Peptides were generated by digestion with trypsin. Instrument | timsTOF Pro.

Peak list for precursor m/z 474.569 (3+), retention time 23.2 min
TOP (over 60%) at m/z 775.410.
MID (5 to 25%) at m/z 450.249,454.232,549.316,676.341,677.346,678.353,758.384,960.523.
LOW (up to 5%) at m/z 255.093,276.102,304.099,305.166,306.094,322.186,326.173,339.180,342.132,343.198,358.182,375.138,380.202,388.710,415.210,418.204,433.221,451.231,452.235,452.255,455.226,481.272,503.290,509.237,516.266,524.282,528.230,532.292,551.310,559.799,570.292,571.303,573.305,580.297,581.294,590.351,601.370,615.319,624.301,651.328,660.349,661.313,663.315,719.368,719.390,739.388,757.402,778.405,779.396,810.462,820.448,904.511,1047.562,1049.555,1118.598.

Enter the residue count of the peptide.
12 residues long.

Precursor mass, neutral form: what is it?
The expression (m/z − 1.00728) × 3 evaluates to 1420.685 Da.

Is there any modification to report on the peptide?
Yes, namely propionamide on C1.

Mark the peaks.
- y2, 322.186
- y3, 450.249
- y4, 549.316
- y5, 678.353
- y6, 775.410
- y7^2+, 452.255
- y8, 960.523
- y9, 1047.562
- y9^2+, 524.282
- y10, 1118.598
- y10^2+, 559.799
- b2, 304.099
- b3, 375.138
- b11^2+, 624.301
- y2-17, 305.166
- y3-17, 433.221
- y4-17, 532.292
- y5-18, 660.349
- y6-18, 757.402
- y6-17, 758.384
- y11-18^2+, 615.319
- a2, 276.102
- int PEV, 326.173
- int PEVQ, 454.232

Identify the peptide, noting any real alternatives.
C(+71.04)EASGKPEVQFR, 99%

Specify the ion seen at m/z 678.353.
m/z 678.353, ion y5, the last 5 residues (EVQFR), charge 1+.

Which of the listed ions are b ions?
b2, b3 and b11.

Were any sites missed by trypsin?
It has none.